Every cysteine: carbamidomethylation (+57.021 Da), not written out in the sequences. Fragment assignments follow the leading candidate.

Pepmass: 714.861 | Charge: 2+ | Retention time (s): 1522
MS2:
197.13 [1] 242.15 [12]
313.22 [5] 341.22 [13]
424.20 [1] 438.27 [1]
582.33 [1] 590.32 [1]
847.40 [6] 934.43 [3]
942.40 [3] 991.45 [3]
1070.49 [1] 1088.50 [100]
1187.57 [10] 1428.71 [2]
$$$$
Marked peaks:
590.32: y5
847.40: y7
424.20: y7^2+
934.43: y8
991.45: y9
1088.50: y10
1187.57: y11
242.15: b3
341.22: b4
438.27: b5
582.33: b7
1070.49: y10-H2O
313.22: a4
1428.71: prec
197.13: internal VP
Peptide matches:
- AAVVPGSPCTNLDK (highly likely)
PTMs: only the fixed ones; Molecular formula: C60H101N17O21S; Theoretical neutral mass: 1427.7079 Da; Matched intensity: 98%; Bond coverage: 6 of 13; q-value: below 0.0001; From protein: TonB-dependent receptor (CCNA_03227, A0A0H3CB54); Position in protein: 501-514; Observed mass: 1427.707 Da; Residues the ladder does not order: A1-V3, P8-C9, T10-K14

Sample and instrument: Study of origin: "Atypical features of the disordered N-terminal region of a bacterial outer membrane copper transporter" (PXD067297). In terms of species, the sample is from Caulobacter vibrioides NA1000. Sample conditions: strain: NA1000; medium: PYE. enzyme=trypsin. Source instrument: timsTOF Pro.